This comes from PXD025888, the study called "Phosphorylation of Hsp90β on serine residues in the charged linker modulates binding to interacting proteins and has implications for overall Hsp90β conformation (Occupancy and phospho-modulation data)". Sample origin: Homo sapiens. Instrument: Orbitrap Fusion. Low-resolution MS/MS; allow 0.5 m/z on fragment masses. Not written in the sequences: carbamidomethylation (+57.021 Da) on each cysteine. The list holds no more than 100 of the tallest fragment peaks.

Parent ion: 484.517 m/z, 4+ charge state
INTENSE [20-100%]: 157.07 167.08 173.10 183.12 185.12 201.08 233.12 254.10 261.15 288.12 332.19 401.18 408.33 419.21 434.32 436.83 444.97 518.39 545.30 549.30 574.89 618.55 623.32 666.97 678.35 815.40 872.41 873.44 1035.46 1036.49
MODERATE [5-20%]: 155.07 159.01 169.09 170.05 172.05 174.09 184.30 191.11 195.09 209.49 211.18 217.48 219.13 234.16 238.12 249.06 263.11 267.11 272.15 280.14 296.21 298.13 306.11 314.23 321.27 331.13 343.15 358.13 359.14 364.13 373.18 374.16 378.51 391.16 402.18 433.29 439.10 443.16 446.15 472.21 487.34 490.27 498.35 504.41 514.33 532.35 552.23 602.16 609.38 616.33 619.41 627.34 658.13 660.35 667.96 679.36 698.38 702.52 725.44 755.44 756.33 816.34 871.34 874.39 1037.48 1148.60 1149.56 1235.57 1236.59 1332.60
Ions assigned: 185.12 y1 +R[Label:13C(6)15N(4)]; 321.27 y2 +K[Label:13C(6)15N(2)]; 434.32 y3 +I; 549.30 y4 +D; 678.35 y5 +E; 815.40 y6 +H; 408.33 y6²⁺; 872.41 y7 +G; 436.83 y7²⁺; 1035.46 y8 +Y; 518.39 y8²⁺; 1148.60 y9 +I; 574.89 y9²⁺; 1235.57 y10 +S; 618.55 y10²⁺; 1332.60 y11 +P; 666.97 y11²⁺; 702.52 y12²⁺ +A; 261.15 b2 +IF; 332.19 b3 +A; 419.21 b4 +S; 167.08 y1-H2O; 660.35 y5-H2O; 401.18 b4-H2O; 233.12 a2; 391.16 a4; 532.35 b5 or b10²⁺; 402.18 b4-H2O 13C; 679.36 y5 13C; 816.34 y6 13C; 873.44 y7 13C; 1036.49 y8 13C; 1149.56 y9 13C; 1236.59 y10 13C
Hits:
#1 IFASIAPSIYGHEDIK[Label:13C(6)15N(2)]R[Label:13C(6)15N(4)] (confidence 99%)
Modifications: a heavy SILAC label on K16 and a heavy SILAC label on R17
Molecular formula: C76[13C]12H137N17[15N]6O25
Calculated mass: 1934.0381 Da
Share of listed intensity explained: 57%
Backbone bonds with an ion: 15 of 16
Order taken from the database: I1-F2